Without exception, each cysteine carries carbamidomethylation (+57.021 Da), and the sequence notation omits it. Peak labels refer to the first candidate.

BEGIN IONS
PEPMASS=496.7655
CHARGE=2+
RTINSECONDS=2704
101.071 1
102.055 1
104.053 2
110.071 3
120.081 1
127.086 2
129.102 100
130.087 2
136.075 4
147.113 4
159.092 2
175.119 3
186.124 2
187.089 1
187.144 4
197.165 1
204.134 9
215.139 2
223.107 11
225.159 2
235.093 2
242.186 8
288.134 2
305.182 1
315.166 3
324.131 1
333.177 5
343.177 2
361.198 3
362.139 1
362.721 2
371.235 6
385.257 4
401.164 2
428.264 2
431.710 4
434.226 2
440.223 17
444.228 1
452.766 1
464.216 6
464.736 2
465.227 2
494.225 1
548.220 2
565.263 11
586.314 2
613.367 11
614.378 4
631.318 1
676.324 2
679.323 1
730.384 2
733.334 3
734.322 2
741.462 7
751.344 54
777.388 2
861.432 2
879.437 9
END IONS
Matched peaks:
Imm-E: 102.055
Imm-M: 104.053
y(1)-18: 129.102
y(1)-17: 130.087
y(1): 147.113
Imm-W: 159.092
y(2)-18: 186.124
y(2): 204.134
b(2)-17: 225.159
b(2): 242.186
internal-WT: 288.134
y(3)-18: 315.166
y(3): 333.177
internal-TME: 362.139
b(3): 428.264
y(7)-17^2: 431.710
y(7)^2: 440.223
y(4): 464.216
internal-WTME: 548.220
y(5): 565.263
y(6)-18: 733.334
y(6)-17: 734.322
y(6): 751.344
y(7)-18: 861.432
y(7): 879.437
Peptide call: IKWTMEGK
Confidence: very high, 99%
Mods: none | Molecular formula: C45H73N11O12S | Precursor mass error: +0.4 ppm | Order not shown by the fragments: none
Another precursor seems to contribute: SYKDLPLR/2 at m/z 496.28, with y(1) 175.119, y(3) 385.257, b(4) 494.225, y(5) 613.367, y(6) 741.462

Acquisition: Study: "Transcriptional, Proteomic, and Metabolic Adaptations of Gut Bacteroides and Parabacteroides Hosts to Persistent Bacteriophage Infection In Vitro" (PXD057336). The enzyme used for digestion was trypsin. How were the spectra acquired? On Orbitrap Exploris 480, using HCD.